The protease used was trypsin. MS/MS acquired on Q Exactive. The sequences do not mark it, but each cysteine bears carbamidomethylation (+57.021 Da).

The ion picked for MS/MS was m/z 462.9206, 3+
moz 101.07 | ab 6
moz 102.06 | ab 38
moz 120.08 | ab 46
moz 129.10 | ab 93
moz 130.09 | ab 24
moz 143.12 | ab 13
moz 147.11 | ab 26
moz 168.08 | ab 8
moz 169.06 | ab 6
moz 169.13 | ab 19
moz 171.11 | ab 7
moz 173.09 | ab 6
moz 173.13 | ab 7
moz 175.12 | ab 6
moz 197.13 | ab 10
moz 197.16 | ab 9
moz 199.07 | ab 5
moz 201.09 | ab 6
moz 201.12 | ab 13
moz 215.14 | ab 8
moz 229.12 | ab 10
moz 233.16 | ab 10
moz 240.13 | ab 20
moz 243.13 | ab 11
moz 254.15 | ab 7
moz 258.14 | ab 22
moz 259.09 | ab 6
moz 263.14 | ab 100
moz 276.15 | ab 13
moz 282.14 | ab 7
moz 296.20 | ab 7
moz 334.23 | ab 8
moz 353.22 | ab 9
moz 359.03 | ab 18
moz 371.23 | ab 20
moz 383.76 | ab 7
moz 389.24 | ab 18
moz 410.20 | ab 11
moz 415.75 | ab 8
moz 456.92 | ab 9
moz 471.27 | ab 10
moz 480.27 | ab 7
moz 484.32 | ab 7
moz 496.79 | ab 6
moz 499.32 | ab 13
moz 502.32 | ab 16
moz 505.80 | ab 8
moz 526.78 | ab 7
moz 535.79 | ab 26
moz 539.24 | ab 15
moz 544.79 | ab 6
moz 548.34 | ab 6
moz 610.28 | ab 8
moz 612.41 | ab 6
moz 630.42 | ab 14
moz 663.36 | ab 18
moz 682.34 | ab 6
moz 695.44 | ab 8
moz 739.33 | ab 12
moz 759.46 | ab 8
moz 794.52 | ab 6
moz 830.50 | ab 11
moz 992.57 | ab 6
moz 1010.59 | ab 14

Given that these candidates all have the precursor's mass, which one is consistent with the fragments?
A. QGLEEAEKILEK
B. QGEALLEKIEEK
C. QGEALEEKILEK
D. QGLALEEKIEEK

The answer is A, QGLEEAEKILEK. Per candidate, the matched b and y ions number 10 for A, 2 for B, 6 for C and 3 for D.

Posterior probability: 99%
Matched peaks:
ion	m/z
y1	147.11
y2	276.15
y3	389.24
y4	502.32
y5	630.42
y6	759.46
y7	830.50
y7²⁺	415.75
y8²⁺	480.27
y9²⁺	544.79
y1-H2O	129.10
y1-NH3	130.09
y2-H2O	258.14
y3-H2O	371.23
y4-H2O	484.32
y5-H2O	612.41
y8-H2O²⁺	471.27
y9-H2O²⁺	535.79
b2-H2O	168.08
b2-NH3	169.06
b3-NH3	282.14
b4-H2O	410.20
b5-H2O	539.24
b6-H2O	610.28
b7-H2O	739.33
a1	101.07
precursor-H2O³⁺	456.92
Imm-E	102.06